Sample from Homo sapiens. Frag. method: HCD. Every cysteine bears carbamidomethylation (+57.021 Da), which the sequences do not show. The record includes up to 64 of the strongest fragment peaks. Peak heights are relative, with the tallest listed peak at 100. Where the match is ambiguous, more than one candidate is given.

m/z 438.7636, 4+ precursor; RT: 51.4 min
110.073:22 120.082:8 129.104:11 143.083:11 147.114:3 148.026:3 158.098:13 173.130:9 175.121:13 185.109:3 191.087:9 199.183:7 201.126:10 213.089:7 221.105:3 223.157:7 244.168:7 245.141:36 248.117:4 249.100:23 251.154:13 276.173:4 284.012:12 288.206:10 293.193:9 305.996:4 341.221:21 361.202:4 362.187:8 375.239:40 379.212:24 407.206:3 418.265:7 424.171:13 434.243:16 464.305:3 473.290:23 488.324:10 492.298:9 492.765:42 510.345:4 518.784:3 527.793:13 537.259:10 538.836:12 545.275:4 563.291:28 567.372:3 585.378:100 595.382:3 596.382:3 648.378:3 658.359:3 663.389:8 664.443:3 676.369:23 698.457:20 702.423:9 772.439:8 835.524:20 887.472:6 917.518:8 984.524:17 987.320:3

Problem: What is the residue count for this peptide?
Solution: Residues: 15.

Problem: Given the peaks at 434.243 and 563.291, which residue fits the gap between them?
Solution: The match is glutamate (E): gap 129.048, residue mass 129.043.

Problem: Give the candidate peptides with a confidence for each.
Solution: KFSAELIQHIPLSLR, 0.99

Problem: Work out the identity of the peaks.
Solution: [(585.378, "y5"), (375.239, "y3"), (563.291, "b5"), (379.212, "internal-IQH"), (473.290, "y8-H2O++"), (676.369, "b6"), (110.073, "imm H"), (341.221, "y6-NH3++"), (698.457, "y6"), (835.524, "y7"), (434.243, "b4"), (527.793, "b9++"), (251.154, "internal-HI"), (175.121, "y1"), (538.836, "y9++"), (201.126, "internal-LS"), (288.206, "y2"), (488.324, "y4"), (492.298, "internal-LIQH"), (293.193, "y5++"), (173.130, "internal-LS-CO"), (120.082, "imm F"), (917.518, "b8"), (772.439, "b7-NH3"), (418.265, "y7++"), (223.157, "internal-HI-CO"), (545.275, "b5-H2O"), (276.173, "b2"), (567.372, "y5-H2O"), (518.784, "b9-H2O++"), (648.378, "a6"), (595.382, "y10++"), (658.359, "b6-H2O")]

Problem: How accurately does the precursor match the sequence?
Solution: The error is +9.1 ppm relative to the theoretical m/z of 438.7596.

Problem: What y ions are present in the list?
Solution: y1, y2, y3, y4, y5, y6, y7, y9 and y10.

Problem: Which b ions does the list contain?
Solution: b2, b4, b5, b6, b8 and b9.

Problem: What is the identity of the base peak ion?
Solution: The identity of the m/z 585.378 peak is y5: the last 5 residues (PLSLR), charge 1+.